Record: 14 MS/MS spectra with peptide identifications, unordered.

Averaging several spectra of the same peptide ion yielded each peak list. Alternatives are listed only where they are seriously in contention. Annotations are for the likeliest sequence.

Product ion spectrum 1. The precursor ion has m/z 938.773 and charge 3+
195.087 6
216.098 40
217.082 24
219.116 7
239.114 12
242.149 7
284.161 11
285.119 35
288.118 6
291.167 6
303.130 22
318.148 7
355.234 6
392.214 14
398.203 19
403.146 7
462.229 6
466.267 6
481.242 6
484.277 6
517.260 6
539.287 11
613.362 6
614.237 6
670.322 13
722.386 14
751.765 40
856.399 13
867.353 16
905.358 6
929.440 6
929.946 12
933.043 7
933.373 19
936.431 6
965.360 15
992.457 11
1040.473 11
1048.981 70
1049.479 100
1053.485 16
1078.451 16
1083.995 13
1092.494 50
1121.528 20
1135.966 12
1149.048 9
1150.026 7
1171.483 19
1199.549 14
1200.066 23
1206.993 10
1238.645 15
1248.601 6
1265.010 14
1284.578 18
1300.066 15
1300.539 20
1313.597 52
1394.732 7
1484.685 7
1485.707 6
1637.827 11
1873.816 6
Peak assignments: y3 (291.17) | y4 (392.21) | y5 (539.29) | y6 (670.32) | y7 (856.40) | y10 (1121.53) | y11 (1284.58) | y13 (1484.69) | y19^2 (1049.48) | y22^2 (1200.07) | b2 (216.10) | b3 (303.13) | b5 (517.26) | y19-18^2 (1040.47) | y20-18^2 (1084.00) | b3-18 (285.12) | b4-18 (398.20) | b13-17 (1313.60) | GH internal (195.09) | SE internal (217.08) | PQGSEN[+0.9840] internal (614.24) | y13 isotope (1485.71)
Best candidate: SQSITLSPQGSEN[+0.9840]SLYAGHWMFTSGK
Confidence: firm, 98%
Molecular formula: C123H184N32O42S
Taxon: Escherichia coli

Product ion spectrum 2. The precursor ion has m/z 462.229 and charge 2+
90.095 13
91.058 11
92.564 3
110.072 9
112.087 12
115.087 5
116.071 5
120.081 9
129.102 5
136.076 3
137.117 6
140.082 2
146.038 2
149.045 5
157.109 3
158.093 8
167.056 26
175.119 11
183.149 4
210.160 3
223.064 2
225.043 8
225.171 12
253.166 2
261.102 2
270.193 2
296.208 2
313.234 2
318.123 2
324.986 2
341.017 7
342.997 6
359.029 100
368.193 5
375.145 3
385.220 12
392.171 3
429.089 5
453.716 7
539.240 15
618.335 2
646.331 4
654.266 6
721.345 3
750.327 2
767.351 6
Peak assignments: y1 (175.12) | y4 (392.17) | y5 (539.24) | y6 (654.27) | y7 (767.35) | b2 (270.19) | b3 (385.22) | b6 (646.33) | y1-18 (157.11) | y1-17 (158.09) | y2-17 (261.10) | y3-17 (318.12) | y4-17 (375.15) | y7-17 (750.33) | b2-17 (253.17) | b3-17 (368.19) | a6 (618.34) | p-17^2 (453.72) | imm(R-17) (112.09) | imm(F) (120.08)
Best candidate: RLDFGGCR
Confidence: firm, 99%
Molecular formula: C38H62N14O11S
Taxon: Escherichia coli

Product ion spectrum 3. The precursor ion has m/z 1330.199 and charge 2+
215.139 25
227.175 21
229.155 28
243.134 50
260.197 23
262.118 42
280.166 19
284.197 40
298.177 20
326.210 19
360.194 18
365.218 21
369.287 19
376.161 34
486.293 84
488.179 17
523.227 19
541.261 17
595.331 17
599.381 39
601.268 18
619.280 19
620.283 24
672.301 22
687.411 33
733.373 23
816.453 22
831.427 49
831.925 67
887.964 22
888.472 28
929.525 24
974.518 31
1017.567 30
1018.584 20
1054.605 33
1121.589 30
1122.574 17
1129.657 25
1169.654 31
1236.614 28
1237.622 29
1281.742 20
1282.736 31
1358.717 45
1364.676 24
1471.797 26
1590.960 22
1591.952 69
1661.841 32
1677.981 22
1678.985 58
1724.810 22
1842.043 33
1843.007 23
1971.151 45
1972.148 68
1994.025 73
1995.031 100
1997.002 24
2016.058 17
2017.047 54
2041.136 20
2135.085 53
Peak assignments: y2 (260.20) | y4 (486.29) | y5 (599.38) | y11 (1169.65) | y12 (1282.74) | y15 (1591.95) | y16 (1678.99) | y17 (1842.04) | y19 (2041.14) | b6 (619.28) | b5-18 (488.18) | b6-18 (601.27) | b7-18 (672.30) | SPL-18 internal (280.17) | SPL internal (298.18)
Best candidate: SASEMLAQYSPLVLN[+0.9840]GEGLVLPELK
Confidence: good, 90%
Molecular formula: C119H195N27O39S

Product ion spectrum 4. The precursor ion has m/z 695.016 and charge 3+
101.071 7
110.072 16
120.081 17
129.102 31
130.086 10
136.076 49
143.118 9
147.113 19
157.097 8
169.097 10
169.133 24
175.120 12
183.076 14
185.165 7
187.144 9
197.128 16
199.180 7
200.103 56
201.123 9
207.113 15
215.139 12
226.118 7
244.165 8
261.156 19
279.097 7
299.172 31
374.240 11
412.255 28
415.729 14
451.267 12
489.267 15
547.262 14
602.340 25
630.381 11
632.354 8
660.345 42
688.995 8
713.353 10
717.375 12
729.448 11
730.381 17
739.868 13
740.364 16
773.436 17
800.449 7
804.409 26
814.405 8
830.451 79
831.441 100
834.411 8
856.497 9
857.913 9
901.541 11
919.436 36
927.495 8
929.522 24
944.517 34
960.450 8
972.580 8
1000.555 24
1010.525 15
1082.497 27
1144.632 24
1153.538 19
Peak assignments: y1 (147.11) | y3 (374.24) | y4 (489.27) | y6 (717.38) | y7 (804.41) | y8 (919.44) | y9 (1082.50) | y10 (1153.54) | b7 (831.44) | y1-18 (129.10) | y1-17 (130.09) | b7-17 (814.41) | b17-17^2 (960.45) | imm(Q) (101.07) | imm(F) (120.08) | imm(Y) (136.08)
Best candidate: RN[+0.9840]EFIIGVAYDSDIDQVK
Confidence: firm, 99%
Molecular formula: C92H143N23O32
Taxon: Escherichia coli

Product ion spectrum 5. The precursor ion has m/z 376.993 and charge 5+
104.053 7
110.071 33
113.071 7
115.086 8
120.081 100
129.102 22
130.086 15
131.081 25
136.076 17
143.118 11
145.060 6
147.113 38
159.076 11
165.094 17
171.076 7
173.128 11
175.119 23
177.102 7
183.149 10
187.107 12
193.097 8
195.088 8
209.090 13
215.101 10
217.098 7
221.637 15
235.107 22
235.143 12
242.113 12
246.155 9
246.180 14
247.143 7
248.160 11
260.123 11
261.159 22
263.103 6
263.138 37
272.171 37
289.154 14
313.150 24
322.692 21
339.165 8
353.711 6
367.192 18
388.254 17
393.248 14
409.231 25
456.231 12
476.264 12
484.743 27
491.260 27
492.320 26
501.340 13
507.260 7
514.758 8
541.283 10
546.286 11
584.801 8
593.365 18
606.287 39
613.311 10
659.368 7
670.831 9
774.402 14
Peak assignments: y1 (175.12) | y2 (272.17) | y3 (409.23) | y4 (546.29) | y5 (659.37) | y6 (774.40) | y7^2 (456.23) | y8^2 (484.74) | y10^2 (584.80) | y11^2 (613.31) | y12^2 (670.83) | b2 (159.08) | b3 (260.12) | b3-18 (242.11) | b4-18 (339.17) | a2 (131.08) | imm(H) (110.07)
Best candidate: SATPIAN[+0.9840]GSLGHDIHHPR
Confidence: firm, 99%
Molecular formula: C80H125N27O26

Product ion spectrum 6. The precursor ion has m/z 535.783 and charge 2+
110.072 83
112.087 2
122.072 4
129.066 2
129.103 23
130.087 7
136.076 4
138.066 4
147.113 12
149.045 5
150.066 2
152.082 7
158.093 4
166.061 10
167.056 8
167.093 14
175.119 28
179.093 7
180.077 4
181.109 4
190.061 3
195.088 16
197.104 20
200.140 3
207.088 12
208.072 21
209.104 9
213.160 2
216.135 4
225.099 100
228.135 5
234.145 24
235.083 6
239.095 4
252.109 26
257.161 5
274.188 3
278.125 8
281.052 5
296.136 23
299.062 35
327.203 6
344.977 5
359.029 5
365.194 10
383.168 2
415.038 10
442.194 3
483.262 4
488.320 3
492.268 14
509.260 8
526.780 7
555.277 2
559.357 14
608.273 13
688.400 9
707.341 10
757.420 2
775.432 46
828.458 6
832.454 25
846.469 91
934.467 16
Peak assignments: y1 (175.12) | y2 (274.19) | y4 (488.32) | y5 (559.36) | y6 (688.40) | y7 (775.43) | y8 (846.47) | y9^2 (492.27) | b2 (225.10) | b3 (296.14) | b4 (383.17) | y1-17 (158.09) | y2-17 (257.16) | y7-18 (757.42) | y8-18 (828.46) | y9-18^2 (483.26) | b2-18 (207.09) | b3-18 (278.13) | a2 (197.10) | p-18^2 (526.78) | HA-28 internal (181.11) | HA internal (209.10) | IV internal (213.16) | imm(H) (110.07) | imm(R-17) (112.09)
Best candidate: SHASEATIVR
Confidence: firm, 99%
Molecular formula: C44H75N15O16

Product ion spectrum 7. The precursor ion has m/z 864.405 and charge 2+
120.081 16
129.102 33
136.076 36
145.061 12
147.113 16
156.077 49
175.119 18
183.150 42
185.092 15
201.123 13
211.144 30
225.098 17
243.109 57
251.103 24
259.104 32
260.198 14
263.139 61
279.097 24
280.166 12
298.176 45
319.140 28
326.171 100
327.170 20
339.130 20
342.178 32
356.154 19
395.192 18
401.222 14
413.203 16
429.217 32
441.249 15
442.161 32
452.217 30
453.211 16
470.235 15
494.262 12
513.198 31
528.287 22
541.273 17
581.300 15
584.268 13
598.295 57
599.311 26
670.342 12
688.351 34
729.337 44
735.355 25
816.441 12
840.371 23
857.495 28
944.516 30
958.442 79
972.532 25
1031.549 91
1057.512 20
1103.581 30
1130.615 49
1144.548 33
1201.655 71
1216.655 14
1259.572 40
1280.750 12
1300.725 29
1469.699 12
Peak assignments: y1 (156.08) | y2 (243.11) | y3 (342.18) | y4 (470.24) | y5 (541.27) | y6 (598.30) | y7 (729.34) | y9 (958.44) | y10 (1057.51) | y11 (1144.55) | y12 (1259.57) | y14 (1469.70) | y14^2 (735.36) | b2 (145.06) | b3 (259.10) | b4 (356.15) | b6 (584.27) | y2-18 (225.10) | y4-17 (453.21) | y8-17 (840.37) | b4-17 (339.13) | b5-17 (452.22) | PLD internal (326.17) | PLDS internal (413.20) | PLD internal isotope (327.17)
Best candidate: SGNPLDSVTQMGAQVSH
Confidence: firm, 99%
Molecular formula: C70H114N22O27S
Taxon: Escherichia coli

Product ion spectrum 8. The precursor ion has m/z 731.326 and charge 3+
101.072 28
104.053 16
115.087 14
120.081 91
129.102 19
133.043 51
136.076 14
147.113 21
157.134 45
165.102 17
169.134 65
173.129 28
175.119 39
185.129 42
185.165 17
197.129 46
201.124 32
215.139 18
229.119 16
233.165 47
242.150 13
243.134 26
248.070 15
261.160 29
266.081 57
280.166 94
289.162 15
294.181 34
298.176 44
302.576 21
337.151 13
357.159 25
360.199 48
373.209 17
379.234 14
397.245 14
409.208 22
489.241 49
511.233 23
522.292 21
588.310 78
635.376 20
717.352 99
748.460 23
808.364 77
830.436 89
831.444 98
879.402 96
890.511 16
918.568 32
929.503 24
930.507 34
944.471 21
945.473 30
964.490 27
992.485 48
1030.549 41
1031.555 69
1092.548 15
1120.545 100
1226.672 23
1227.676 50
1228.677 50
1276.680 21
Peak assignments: y2 (266.08) | b6 (808.36) | b7 (879.40) | b8 (992.49) | b9 (1120.55) | y2-18 (248.07) | a8 (964.49) | a9 (1092.55) | PQM internal (357.16) | imm(Q) (101.07) | imm(M) (104.05) | imm(F) (120.08) | imm(C(cam)) (133.04) | imm(Y) (136.08)
Best candidate: RYEMLDAIQPQMATMFC[+57.0215]S
Confidence: good, 90%
Molecular formula: C93H146N24O29S4

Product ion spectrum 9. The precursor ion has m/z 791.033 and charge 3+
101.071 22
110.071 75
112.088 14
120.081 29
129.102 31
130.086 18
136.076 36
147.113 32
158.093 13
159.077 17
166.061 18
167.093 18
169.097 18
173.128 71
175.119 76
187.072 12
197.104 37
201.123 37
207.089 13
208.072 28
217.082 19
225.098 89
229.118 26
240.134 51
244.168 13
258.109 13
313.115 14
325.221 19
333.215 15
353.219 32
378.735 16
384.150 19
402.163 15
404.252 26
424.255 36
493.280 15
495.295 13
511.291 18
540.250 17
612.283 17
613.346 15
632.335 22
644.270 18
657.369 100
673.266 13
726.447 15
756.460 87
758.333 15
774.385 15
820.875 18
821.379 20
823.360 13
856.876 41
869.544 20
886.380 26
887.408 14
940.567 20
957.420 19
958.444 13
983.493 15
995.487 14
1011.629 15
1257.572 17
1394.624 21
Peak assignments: y1 (175.12) | y5 (632.34) | y8 (995.49) | y10 (1257.57) | y11 (1394.62) | b2 (225.10) | y1-17 (158.09) | b2-18 (207.09) | a2 (197.10) | imm(Q) (101.07) | imm(H) (110.07) | imm(R-17) (112.09) | imm(F) (120.08)
Best candidate: SHPGSFNHLHDFFTDEQLSR
Confidence: good, 90%
Molecular formula: C105H147N31O33
Taxon: Escherichia coli

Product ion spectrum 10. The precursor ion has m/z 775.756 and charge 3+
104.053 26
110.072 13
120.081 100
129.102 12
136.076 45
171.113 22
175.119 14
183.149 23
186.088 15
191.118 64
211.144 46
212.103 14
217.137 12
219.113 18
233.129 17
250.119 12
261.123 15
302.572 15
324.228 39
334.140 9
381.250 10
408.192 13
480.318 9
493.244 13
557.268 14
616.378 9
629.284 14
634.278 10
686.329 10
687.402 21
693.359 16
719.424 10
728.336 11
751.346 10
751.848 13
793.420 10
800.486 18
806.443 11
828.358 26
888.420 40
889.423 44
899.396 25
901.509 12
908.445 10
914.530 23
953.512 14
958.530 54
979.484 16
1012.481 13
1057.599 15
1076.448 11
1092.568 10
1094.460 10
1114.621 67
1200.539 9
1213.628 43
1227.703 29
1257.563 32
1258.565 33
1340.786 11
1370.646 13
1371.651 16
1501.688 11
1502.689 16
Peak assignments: y4 (493.24) | y6 (693.36) | y7 (806.44) | y8 (953.51) | y10 (1213.63) | b7 (687.40) | b8 (800.49) | b9 (914.53) | y1-18 (129.10) | y2-17 (261.12) | b18-18^2 (958.53) | PYF internal (408.19) | imm(M) (104.05) | imm(F) (120.08) | imm(Y) (136.08)
Best candidate: SGSKLTLINPTPYFITVTNMK
Confidence: good, 90%
Molecular formula: C106H173N25O31S

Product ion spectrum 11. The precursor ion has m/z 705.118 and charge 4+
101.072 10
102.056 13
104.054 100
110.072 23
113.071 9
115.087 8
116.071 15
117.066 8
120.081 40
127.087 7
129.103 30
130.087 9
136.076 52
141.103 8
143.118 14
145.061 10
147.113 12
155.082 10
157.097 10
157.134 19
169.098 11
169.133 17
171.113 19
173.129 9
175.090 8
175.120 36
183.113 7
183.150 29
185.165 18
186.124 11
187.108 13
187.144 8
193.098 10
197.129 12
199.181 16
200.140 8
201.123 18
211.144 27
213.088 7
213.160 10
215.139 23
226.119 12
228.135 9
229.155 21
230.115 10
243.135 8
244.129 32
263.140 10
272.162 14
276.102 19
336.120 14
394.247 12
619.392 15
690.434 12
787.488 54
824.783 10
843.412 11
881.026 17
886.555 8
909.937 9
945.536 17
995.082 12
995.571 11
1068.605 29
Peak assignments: y1 (175.12) | y5 (619.39) | y6 (690.43) | y7 (787.49) | y7^2 (394.25) | y8 (886.56) | y15^2 (881.03) | y16^2 (945.54) | y17^2 (995.08) | y18^2 (1068.61) | b2 (145.06) | b3 (276.10) | a2 (117.07) | PA-28 internal (141.10) | PA internal (169.10) | VP-28 internal (169.13) | PL-28 internal (183.15) | VP internal (197.13) | PL internal (211.14) | LE-28 internal (215.14) | LE internal (243.14) | GYD internal (336.12) | imm(E) (102.06) | imm(M) (104.05) | imm(H) (110.07) | imm(F) (120.08) | imm(Y) (136.08) | y17^2 isotope (995.57)
Best candidate: SGMAGYDFVEHNRKPLEVPAFLAIR
Confidence: good, 90%
Molecular formula: C128H197N35O35S

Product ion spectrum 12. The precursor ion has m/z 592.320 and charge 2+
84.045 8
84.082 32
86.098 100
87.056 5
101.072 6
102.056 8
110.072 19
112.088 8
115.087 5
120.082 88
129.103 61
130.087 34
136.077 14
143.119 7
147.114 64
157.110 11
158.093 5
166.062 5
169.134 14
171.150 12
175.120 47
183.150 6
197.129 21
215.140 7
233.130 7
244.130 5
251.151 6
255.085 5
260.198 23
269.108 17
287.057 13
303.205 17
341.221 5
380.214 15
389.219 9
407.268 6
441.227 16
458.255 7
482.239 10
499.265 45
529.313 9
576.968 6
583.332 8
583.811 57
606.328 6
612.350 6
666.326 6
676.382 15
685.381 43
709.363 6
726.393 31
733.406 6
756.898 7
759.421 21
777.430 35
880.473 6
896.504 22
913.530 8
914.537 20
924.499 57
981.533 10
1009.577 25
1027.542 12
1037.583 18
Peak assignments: y1 (175.12) | y3 (458.26) | y5 (685.38) | y9 (1027.54) | b5 (499.27) | b6 (612.35) | b7 (726.39) | y1-18 (157.11) | y1-17 (158.09) | y3-17 (441.23) | b5-17 (482.24) | b7-17 (709.36) | p-17^2 (583.81) | imm(L/I) (86.10) | imm(N) (87.06) | imm(R-17) (112.09)
Best candidate: RGGLDINPWR
Confidence: firm, 99%
Molecular formula: C52H82N18O14
Taxon: Escherichia coli

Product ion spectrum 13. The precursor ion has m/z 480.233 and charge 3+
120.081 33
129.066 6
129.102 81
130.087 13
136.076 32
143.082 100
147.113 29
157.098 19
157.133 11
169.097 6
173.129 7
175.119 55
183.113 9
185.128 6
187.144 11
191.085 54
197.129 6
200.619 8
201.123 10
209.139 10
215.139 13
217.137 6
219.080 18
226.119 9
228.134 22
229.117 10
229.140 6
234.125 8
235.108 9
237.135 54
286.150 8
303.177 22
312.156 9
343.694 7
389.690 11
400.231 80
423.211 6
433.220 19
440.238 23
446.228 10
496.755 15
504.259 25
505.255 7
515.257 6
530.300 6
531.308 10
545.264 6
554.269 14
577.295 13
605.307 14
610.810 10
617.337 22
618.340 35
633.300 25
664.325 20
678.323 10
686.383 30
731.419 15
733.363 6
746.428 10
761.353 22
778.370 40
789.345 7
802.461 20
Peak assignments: y1 (175.12) | y2 (303.18) | y3 (440.24) | y4 (577.30) | y5 (664.33) | y6 (778.37) | y6^2 (389.69) | y7^2 (446.23) | y8^2 (496.76) | y9^2 (554.27) | y10^2 (610.81) | b2 (219.08) | y2-17 (286.15) | y3-17 (423.21) | y6-17 (761.35) | y9-18^2 (545.26) | a2 (191.09)
Best candidate: SMLDTINSHHQR
Confidence: firm, 99%
Molecular formula: C58H95N21O20S

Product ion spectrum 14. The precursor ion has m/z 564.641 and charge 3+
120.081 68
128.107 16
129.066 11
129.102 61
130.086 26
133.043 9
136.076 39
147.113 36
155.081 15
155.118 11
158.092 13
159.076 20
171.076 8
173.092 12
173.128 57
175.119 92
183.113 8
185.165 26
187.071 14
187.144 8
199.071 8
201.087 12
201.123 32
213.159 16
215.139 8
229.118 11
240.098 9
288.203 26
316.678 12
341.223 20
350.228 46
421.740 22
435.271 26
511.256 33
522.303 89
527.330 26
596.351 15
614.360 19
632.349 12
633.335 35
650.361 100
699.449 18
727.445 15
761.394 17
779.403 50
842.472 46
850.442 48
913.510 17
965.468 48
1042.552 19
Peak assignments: y1 (175.12) | y2 (288.20) | y3 (435.27) | y4 (522.30) | y5 (650.36) | y6 (779.40) | y7 (850.44) | y8 (965.47) | b4 (527.33) | b5 (614.36) | b6 (727.45) | b7 (842.47) | b7^2 (421.74) | b8 (913.51) | b9 (1042.55) | y1-17 (158.09) | y5-18 (632.35) | y5-17 (633.34) | y5-18^2 (316.68) | y6-18 (761.39) | b5-18 (596.35) | a6 (699.45) | DA-28 internal (159.08) | AE-28 internal (173.09) | SL-28 internal (173.13) | SL-18 internal (183.11) | DA internal (187.07) | AE internal (201.09) | SL internal (201.12) | LD internal (229.12) | imm(F) (120.08)
Best candidate: RKLESLDAEQSFIR
Confidence: firm, 99%
Molecular formula: C73H122N22O24
Taxon: Escherichia coli

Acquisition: This sample is of Escherichia coli origin. For these spectra the fragmentation method was HCD.